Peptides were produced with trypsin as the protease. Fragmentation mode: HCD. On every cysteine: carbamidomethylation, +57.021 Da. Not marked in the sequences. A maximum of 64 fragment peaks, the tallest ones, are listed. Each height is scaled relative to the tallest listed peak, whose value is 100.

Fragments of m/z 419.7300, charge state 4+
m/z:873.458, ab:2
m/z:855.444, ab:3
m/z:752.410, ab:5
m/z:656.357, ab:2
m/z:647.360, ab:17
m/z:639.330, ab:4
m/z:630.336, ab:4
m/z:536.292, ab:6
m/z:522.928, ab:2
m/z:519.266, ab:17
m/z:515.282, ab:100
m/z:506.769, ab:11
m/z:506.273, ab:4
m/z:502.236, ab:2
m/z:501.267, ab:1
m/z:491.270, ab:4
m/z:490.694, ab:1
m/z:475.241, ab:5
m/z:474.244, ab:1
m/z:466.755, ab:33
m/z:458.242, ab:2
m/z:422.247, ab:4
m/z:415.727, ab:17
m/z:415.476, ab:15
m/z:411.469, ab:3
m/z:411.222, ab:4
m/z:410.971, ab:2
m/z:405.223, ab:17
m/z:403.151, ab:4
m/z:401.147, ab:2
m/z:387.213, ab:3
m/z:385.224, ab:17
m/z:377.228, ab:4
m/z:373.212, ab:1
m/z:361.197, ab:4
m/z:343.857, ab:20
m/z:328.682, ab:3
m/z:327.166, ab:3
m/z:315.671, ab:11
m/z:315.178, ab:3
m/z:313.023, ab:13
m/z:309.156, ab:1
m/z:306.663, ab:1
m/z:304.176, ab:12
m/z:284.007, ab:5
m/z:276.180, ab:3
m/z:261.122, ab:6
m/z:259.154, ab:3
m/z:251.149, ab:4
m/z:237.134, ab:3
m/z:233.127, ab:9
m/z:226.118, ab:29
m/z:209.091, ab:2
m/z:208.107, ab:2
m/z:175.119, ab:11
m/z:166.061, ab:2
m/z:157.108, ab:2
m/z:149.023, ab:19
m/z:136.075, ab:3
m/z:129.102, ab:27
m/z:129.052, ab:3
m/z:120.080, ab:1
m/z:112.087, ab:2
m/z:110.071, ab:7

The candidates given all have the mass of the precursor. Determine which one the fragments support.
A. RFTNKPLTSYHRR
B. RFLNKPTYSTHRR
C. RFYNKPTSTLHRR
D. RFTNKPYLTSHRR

RFTNKPYLTSHRR (D). b and y ions matched in the spectrum: 9 for A, 6 for B, 5 for C and 12 for D.

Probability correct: 90%
Annotation: {"175.119": "y1", "656.357": "y5", "328.682": "y5 2+", "385.224": "y6 2+", "466.755": "y7 2+", "515.282": "y8 2+", "343.857": "y8 3+", "304.176": "b2", "405.223": "b3", "519.266": "b4", "647.360": "b5", "501.267": "b12 3+", "157.108": "y1-H2O", "639.330": "y5-NH3", "752.410": "y6-NH3", "458.242": "y7-NH3 2+", "506.273": "y8-H2O 2+", "506.769": "y8-NH3 2+", "387.213": "b3-H2O", "502.236": "b4-NH3", "630.336": "b5-NH3", "315.178": "b5-H2O 2+", "315.671": "b5-NH3 2+", "276.180": "a2", "377.228": "a3", "491.270": "a4", "415.476": "p-NH3 4+", "233.127": "PY-CO internal", "261.122": "PY internal", "110.071": "immonium H", "112.087": "immonium R-NH3", "120.080": "immonium F", "136.075": "immonium Y", "415.727": "p-NH3 4+ M+1"}